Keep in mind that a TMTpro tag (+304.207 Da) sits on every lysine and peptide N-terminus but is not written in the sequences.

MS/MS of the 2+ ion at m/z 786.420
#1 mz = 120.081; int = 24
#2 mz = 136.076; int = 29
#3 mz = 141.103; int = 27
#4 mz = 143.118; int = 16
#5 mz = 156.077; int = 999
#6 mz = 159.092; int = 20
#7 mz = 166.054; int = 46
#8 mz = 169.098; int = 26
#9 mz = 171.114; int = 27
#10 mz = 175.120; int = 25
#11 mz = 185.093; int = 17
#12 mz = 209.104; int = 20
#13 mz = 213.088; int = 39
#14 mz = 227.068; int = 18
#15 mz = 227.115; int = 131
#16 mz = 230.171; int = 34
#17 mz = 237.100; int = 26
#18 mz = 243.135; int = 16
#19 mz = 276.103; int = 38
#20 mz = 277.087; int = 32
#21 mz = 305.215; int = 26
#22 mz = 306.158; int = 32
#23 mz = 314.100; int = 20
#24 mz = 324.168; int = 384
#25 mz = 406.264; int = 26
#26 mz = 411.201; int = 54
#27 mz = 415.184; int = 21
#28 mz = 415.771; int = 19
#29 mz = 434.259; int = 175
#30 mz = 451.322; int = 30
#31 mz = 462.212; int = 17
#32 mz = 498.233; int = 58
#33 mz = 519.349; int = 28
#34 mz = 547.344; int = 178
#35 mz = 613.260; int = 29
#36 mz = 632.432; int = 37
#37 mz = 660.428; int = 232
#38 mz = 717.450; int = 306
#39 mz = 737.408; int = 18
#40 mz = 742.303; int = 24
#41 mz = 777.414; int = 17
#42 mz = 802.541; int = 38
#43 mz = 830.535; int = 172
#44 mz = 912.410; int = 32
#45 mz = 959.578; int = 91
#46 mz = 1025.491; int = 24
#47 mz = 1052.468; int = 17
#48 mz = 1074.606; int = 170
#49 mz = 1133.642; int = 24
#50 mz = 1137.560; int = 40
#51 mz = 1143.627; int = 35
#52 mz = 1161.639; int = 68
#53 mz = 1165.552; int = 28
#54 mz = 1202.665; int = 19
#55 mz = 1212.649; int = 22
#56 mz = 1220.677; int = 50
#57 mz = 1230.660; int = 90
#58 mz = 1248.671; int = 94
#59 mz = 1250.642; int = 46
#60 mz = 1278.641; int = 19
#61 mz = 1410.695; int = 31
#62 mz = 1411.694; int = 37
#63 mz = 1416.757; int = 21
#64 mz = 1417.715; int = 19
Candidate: ELLGLEDSSPAH
Probability correct: 99%
Formula: C62[13C]7H111N15[15N]2O24
Bond coverage: 11 of 11
From protein: PiggyBac transposable element-derived protein 5 (Pgbd5, D3YZI9)
Peak assignments:
141.103	internal PA-CO
143.118	internal LG-CO
156.077	y1
169.098	internal PA
171.114	internal LG
185.093	internal SP
209.104	y2-H2O
227.115	y2
243.135	internal LE
305.215	cleaved tag
306.158	y3-H2O
324.168	y3
406.264	a1
411.201	y4
415.184	internal GLED
434.259	b1
498.233	y5
519.349	a2
547.344	b2
613.260	y6
632.432	a3
660.428	b3
717.450	b4
742.303	y7
777.414	prec-H2O^2
802.541	a5
830.535	b5
912.410	y9
959.578	b6
1025.491	y10
1074.606	b7
1133.642	a8
1143.627	b8-H2O
1161.639	b8
1220.677	a9
1230.660	b9-H2O
1248.671	b9
1416.757	b11

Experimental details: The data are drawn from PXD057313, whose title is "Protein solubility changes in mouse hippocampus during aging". The sample was obtained from Mus musculus. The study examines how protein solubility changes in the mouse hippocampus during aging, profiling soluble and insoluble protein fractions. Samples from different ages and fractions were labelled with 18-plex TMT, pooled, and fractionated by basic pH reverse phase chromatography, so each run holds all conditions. Experimental condition: run type: fraction series; material: hippocampus; fraction: 34. Digested with trypsin. Acquisition details: instrument Orbitrap Exploris 480, fragmentation HCD.